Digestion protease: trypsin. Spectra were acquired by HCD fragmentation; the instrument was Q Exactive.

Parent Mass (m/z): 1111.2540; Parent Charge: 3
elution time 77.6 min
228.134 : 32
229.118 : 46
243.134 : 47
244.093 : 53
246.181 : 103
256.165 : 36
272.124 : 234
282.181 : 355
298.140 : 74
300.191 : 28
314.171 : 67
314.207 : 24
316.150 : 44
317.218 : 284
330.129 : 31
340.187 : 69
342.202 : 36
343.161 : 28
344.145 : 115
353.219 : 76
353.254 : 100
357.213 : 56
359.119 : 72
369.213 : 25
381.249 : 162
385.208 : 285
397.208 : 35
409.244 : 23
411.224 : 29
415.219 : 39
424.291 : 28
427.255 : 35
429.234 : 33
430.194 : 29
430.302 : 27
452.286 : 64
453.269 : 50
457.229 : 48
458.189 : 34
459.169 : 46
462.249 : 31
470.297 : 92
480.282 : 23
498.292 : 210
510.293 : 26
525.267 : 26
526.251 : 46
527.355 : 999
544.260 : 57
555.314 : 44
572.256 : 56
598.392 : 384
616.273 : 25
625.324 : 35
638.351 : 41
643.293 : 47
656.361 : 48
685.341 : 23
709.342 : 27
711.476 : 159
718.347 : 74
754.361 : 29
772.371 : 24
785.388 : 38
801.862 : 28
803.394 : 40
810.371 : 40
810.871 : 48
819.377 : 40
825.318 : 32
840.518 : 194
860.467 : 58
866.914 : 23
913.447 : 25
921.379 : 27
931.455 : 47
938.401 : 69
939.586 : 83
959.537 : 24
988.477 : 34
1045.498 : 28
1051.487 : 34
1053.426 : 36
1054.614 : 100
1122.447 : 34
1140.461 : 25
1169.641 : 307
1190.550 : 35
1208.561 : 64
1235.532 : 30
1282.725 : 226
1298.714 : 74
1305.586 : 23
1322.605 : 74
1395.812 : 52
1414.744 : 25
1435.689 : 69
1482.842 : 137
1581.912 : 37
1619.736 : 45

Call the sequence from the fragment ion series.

The precursor appears at m/z 1111.2540 with charge 3+; its neutral mass is 3330.740 Da.

y series | from C-terminus | start H2O + H+ (19.018):
y2 246.181: +227.163 = a gap (could be K + V, in either order)
y3 317.218: +71.037 = A
y4 430.302: +113.084 = L/I
y5 527.355: +97.053 = P
y6 598.392: +71.037 = A
y7 711.476: +113.084 = L/I
y8 840.518: +129.042 = E
y9 939.586: +99.068 = V
y10 1054.614: +115.028 = D
y11 1169.641: +115.027 = D
y12 1282.725: +113.084 = L/I
y13 1395.812: +113.087 = L/I
y14 1482.842: +87.030 = S
y15 1581.912: +99.070 = V
The last y ion falls 1749.84 short of MH+, which corresponds to unidentified residues

We read the b series from the N-terminus, starting from a proton (1.007):
b 272.124: +271.117 = a gap (could be D + R, in either order)
b 385.208: +113.084 = L/I
b 498.292: +113.084 = L/I
b 555.314: +57.022 = G
b 656.361: +101.047 = T
b 803.394: +147.033 = M(+15.99)
b 931.455: +128.061 = Q
b 988.477: +57.022 = G
b 1045.498: +57.021 = G
b 1208.561: +163.063 = Y
b 1322.605: +114.044 = N
b 1435.689: +113.084 = L/I

Given the precursor mass, the b ion at 1435.689 and the y ion at 1581.912 break bonds that are 315.15 apart: unidentified residues

Combined: (271.117 Da)LLGTM[Oxidation]QGGYNL(315.15 Da)VSLLDDVELAPLA(227.163 Da). These steps give only the mass of each gap. Leu and Ile weigh the same, so both are written L.

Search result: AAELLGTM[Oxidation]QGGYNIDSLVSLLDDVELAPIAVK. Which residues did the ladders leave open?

AAE weighs 271.117, for the gap of 271.117.
DSL weighs 315.143, for the gap of 315.15.
VK weighs 227.163, for the gap of 227.163.
Peptide mass: 3330.727 Da (calculated).

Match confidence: confident
Ion assignments:
mz,ion
246.18,y2
317.22,y3
430.30,y4
527.36,y5
598.39,y6
711.48,y7
840.52,y8
939.59,y9
470.30,y9(2+)
1054.61,y10
1169.64,y11
1282.73,y12
1395.81,y13
1482.84,y14
1581.91,y15
272.12,b3
385.21,b4
498.29,b5
555.31,b6
656.36,b7
803.39,b8
931.46,b9
988.48,b10
1045.50,b11
1208.56,b12
1322.61,b13
1435.69,b14
300.19,y3-NH3
480.28,b5-H2O
638.35,b7-H2O
785.39,b8-H2O
913.45,b9-H2O
1190.55,b12-H2O
1305.59,b13-NH3
1619.74,b16-H2O
357.21,a4
228.13,int NI
229.12,int ID
243.13,int EL
282.18,int LAP
298.14,int IDS-H2O
314.17,int AEL
314.21,int SLL
316.15,int IDS
330.13,int DDV
342.20,int LLD
343.16,int NID
344.15,int LDD
353.22,int APIA
381.25,int PIAV
411.22,int ELAP
415.22,int DSLV
427.26,int AELL
429.23,int IDSL
430.19,int NIDS
457.23,int LLDD
459.17,int DDVE